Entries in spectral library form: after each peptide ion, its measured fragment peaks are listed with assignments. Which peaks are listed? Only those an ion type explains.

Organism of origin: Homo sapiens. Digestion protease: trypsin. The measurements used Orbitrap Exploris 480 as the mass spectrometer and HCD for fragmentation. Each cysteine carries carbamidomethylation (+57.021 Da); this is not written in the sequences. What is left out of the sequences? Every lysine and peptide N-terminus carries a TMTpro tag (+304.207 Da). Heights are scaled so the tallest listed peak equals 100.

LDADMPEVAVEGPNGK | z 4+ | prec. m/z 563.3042
143.118 9 internal-VA-CO
155.082 5 internal-GP
171.113 8 internal-VA
187.071 5 internal-DA
199.108 13 internal-PE-CO
201.123 3 internal-EV-CO
212.103 7 internal-PN
227.103 48 internal-PE
229.118 5 internal-EV
300.156 4 internal-EVA
305.215 13 intact tag
326.171 27 internal-PEV
351.709 18 y4-NH3++
360.222 10 y4++
380.219 4 y5-NH3++
390.304 4 a1
397.208 22 internal-PEVA
418.298 11 b1
451.320 20 y1
496.277 5 internal-PEVAV
508.341 33 y2
533.325 21 b2
604.363 12 b3
605.358 20 y3-NH3
622.385 17 y3
719.390 100 b4
719.437 8 y4
759.433 3 y5-NH3
776.459 11 y5
822.435 5 a5
850.430 30 b5
905.500 5 y6
1076.526 6 b7
Confidence: high

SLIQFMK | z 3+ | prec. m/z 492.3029
120.081 87 immonium F
242.150 3 internal-IQ
305.214 17 intact tag
364.251 3 a1
392.246 46 b1
451.320 55 y1
477.335 17 a2
487.320 14 b2-H2O
505.330 100 b2
582.360 35 y2
590.420 11 a3
618.414 44 b3
718.478 3 a4
729.428 13 y3
746.473 22 b4
Confidence: high

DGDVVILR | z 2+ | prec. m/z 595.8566
112.087 10 immonium R-NH3
158.092 14 y1-NH3
175.119 100 y1
199.144 6 internal-VV
199.181 7 internal-IL-CO
227.175 5 internal-IL
271.177 18 y2-NH3
272.124 8 internal-GDV
288.203 14 y2
305.215 15 intact tag
371.192 9 internal-GDVV
384.261 9 y3-NH3
401.287 8 y3
420.241 10 b1
500.356 8 y4
592.290 46 b3
599.424 92 y5
691.358 50 b4
762.432 9 a5
771.473 86 y7
790.427 46 b5
903.511 12 b6
Confidence: high

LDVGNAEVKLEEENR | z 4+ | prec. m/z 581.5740
158.092 7 y1-NH3
172.071 16 internal-GN
173.092 3 internal-AE-CO
175.119 14 y1
186.087 5 internal-NA
201.087 8 internal-AE
243.133 4 internal-LE
272.135 7 y2-NH3
289.162 18 y2
305.214 30 intact tag
390.304 4 a1
418.204 8 y3
418.298 18 b1
532.376 5 internal-VK
533.325 100 b2
547.247 21 y4
604.400 4 a3
611.341 26 y7++
632.393 28 b3
658.278 4 y5-H2O
660.875 16 y8++
661.421 5 a4
676.289 17 y5
689.415 38 b4
716.391 3 y9-H2O++
725.396 10 y9++
760.914 7 y10++
789.373 17 y6
803.458 16 b5
874.495 4 b6
986.508 6 b7-NH3
1003.534 4 b7
1009.556 10 b13-NH3++
Confidence: high

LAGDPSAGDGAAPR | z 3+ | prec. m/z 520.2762
112.087 5 immonium R-NH3
157.097 10 internal-PS-CO
158.092 6 y1-NH3
167.081 21 internal-PS-H2O
173.056 7 internal-GD
175.119 14 y1
185.092 10 internal-PS
244.093 9 internal-AGD
255.145 34 y2-NH3
272.172 13 y2
305.214 16 intact tag
326.182 5 y3-NH3
343.209 9 y3
390.303 8 a1
414.247 5 y4
418.298 32 b1
471.267 57 y5
489.335 15 b2
546.357 19 b3
586.293 12 y6
643.316 41 y7
661.384 100 b4
714.353 24 y8
783.371 4 y9-H2O
801.384 21 y9
827.458 6 b6-H2O
Confidence: high